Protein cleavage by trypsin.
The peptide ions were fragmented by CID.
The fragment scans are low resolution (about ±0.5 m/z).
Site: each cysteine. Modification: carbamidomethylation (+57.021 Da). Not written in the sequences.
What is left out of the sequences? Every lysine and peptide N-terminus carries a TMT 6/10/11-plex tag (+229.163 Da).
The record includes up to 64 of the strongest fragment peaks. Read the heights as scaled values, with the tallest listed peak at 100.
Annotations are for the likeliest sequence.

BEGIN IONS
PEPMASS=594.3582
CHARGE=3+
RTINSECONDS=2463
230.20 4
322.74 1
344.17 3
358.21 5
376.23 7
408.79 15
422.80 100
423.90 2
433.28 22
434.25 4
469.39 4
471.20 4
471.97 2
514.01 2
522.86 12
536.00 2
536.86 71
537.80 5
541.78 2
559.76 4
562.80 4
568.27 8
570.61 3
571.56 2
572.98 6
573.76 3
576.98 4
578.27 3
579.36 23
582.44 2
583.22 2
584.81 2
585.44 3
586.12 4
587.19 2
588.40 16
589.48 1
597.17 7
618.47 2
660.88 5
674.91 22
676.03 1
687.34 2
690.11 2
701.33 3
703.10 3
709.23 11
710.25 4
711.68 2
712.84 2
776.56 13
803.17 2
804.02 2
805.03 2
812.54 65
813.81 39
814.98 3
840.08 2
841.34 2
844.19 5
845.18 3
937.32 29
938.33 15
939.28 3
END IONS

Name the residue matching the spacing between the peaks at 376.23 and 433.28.
Taking the difference yields 57.05, in agreement with glycine (G), residue mass 57.02.

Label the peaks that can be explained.
376.23 y1; 422.80 b4^2; 433.28 y2; 434.25 y2 13C; 471.20 b5^2; 536.86 b6^2; 588.40 p-H2O^3; 674.91 b8^2; 709.23 y4; 710.25 y4 13C; 937.32 y6; 938.33 y6 13C

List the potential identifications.
  GKAEPMIYGK: 99%